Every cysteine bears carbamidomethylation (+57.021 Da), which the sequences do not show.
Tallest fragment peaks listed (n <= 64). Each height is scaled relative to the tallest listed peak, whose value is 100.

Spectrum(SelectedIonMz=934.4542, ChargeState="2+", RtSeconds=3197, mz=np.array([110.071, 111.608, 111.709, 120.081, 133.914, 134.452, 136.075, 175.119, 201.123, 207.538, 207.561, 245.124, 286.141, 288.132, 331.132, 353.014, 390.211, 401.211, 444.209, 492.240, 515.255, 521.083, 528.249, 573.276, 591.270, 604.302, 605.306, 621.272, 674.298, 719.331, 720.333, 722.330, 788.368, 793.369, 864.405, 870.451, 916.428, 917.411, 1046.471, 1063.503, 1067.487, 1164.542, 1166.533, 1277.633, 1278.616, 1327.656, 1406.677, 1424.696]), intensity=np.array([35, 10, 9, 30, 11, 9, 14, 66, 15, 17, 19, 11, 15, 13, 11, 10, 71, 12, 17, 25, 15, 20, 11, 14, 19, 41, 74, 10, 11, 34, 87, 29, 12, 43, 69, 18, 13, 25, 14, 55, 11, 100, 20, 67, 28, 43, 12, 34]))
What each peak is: 120.081 Imm-F; 175.119 y1; 201.123 int. LS; 286.141 b3; 444.209 b5; 492.240 y4; 591.270 b6; 722.330 y6; 793.369 y7; 864.405 y8; 916.428 b9-NH3; 1046.471 y10-NH3; 1063.503 y10; 1164.542 y11; 1277.633 y12; 1406.677 y13-H2O; 1424.696 y13
Proposed peptides:
* GDLSAFLTQAAATETSER: almost certain
Mods: none; Precursor mass error: -1.1 ppm; Cleavages seen: 10 of 17; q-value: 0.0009; Order not fixed by the main ion series: G1-L3, S4-A5, Q9-A10, T13-E14, T15-E17

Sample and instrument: The proteins had been digested by trypsin. The instrument was Q Exactive, and the fragmentation method was HCD.